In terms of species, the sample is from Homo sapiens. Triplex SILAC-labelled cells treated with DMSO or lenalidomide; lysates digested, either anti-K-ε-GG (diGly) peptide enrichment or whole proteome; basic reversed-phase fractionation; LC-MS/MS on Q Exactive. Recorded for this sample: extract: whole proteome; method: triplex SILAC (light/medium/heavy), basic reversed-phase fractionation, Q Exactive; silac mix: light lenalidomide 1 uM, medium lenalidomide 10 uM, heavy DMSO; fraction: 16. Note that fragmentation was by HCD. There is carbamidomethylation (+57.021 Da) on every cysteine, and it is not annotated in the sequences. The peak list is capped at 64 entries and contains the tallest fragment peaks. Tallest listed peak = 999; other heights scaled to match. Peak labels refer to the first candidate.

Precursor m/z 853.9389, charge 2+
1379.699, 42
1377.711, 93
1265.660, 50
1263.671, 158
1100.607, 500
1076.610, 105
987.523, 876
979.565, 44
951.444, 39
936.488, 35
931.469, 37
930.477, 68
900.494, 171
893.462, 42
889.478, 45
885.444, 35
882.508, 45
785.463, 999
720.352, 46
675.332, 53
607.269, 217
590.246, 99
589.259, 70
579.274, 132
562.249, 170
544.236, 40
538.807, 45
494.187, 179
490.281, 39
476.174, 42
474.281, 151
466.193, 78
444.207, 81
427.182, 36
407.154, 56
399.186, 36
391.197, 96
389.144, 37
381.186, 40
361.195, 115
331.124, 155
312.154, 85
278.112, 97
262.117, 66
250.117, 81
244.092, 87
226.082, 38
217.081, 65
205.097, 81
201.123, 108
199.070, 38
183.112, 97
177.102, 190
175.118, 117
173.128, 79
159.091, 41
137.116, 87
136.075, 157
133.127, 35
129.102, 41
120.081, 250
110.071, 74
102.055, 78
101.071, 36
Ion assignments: y1 +R = 175.12, y2 +W = 361.20, y3 +L = 474.28, y6 +PTI = 785.46, y7 +D = 900.49, y8 +S = 987.52, y9 +I = 1100.61, y10 +Y = 1263.67, y11 +N = 1377.71, b2 +IS = 201.12, b4 +EN = 444.21, b5 +Y = 607.27, b6 +I = 720.35, b2-H2O = 183.11, b3-H2O = 312.15, b4-NH3 = 427.18, b5-H2O = 589.26, b5-NH3 = 590.25, a2 = 173.13, a5 = 579.27, internal SE-H2O = 199.07, internal SE = 217.08, internal EN-H2O = 226.08, internal EN = 244.09, internal NY-CO = 250.12, internal NY = 278.11, internal SEN = 331.12, internal ENY-H2O = 389.14, internal NYI = 391.20, internal ENY = 407.15, internal SENY = 494.19, E immonium = 102.06, Y immonium = 136.08, W immonium = 159.09
Best match: ISENYISDPTILWR (high)
Mods: none | Molecular formula: C78H119N19O24 | Theoretical neutral mass: 1705.8675 Da | Precursor mass error: -2.5 ppm | Matched intensity: 73% | Organism: Homo sapiens | Measured neutral mass: 1705.863 Da